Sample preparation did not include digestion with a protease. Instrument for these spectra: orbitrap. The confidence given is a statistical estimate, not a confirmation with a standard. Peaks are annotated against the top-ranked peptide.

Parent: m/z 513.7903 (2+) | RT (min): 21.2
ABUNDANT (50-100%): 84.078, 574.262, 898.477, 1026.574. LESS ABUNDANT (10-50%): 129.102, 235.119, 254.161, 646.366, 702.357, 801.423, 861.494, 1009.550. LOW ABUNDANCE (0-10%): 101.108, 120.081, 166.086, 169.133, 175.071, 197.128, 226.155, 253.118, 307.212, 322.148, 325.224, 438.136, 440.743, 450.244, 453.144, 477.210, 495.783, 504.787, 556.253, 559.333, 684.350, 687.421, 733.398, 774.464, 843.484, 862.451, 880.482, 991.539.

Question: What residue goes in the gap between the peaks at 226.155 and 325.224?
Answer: The peaks are 99.069 apart, matching valine (V) with residue mass 99.068.

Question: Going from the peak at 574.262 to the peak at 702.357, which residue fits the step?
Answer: The spacing comes out at 128.095. That corresponds to lysine (K), residue mass 128.095.

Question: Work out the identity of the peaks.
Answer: 166.086 y1 +F; 253.118 y2 +S; 477.210 y4 +HS; 574.262 y5 +P; 702.357 y6 +K; 801.423 y7 +V; 898.477 y8 +P; 226.155 b2 +KP; 325.224 b3 +V; 774.464 b7; 861.494 b8 +S; 556.253 y5-H2O; 684.350 y6-H2O; 307.212 b3-H2O; 843.484 b8-H2O; 101.108 a1; 504.787 prec-H2O^2; 1026.574 prec; 169.133 internal PV-CO; 175.071 internal SS; 197.128 internal PV; 235.119 internal PH; 450.244 internal KPHS; 559.333 internal PVKPH; 646.366 internal PVKPHS; 120.081 immonium F

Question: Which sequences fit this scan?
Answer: {"KPVKPHSSF": "99%"}